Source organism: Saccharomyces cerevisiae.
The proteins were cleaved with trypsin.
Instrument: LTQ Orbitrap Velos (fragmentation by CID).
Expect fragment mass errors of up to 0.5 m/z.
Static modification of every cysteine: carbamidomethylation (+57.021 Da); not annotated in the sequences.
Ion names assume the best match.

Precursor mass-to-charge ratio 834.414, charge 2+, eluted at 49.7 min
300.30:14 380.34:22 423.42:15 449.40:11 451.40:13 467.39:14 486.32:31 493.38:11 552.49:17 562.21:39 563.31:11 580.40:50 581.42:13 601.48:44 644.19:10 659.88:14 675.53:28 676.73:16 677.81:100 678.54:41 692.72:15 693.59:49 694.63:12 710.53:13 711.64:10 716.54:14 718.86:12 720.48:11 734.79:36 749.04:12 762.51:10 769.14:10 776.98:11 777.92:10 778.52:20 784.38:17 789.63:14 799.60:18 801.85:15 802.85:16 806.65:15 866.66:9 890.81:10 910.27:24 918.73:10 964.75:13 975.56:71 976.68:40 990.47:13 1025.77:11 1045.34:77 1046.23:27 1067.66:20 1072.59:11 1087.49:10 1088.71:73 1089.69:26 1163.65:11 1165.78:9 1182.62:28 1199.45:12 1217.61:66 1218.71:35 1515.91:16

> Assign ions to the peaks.
300.30: y2+ +FK[+6.0201], 486.32: y3+ +W, 601.48: y4+ +D, 716.54: y5+ +D, 975.56: y7+ +MQ, 1088.71: y8+ +I, 1217.61: y9+ +E, 677.81: y10++ +H, 734.79: y11++ +I, 451.40: b4+, 580.40: b5+ +E, 693.59: b6+ +I, 1067.66: b9+ +MQD, 1182.62: b10+ +D, 1515.91: b12+ +WF, 675.53: b6-H2O+, 806.65: b7-H2O+, 1165.78: b10-NH3+, 423.42: a4+, 552.49: a5+, 581.42: b5+ isotope, 676.73: b6-H2O+ isotope, 694.63: b6+ isotope, 976.68: y7+ isotope, 1089.69: y8+ isotope, 1218.71: y9+ isotope

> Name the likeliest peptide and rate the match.
1. ISIHEIMQDDWFK[+6.0201] | 99%

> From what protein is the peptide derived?
Carbon catabolite-derepressing protein kinase (SNF1, P06782), residues 295 to 307.

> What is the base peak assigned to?
It is y10++ at m/z 677.81: the last 10 residues (HEIMQDDWFK), charge 2+.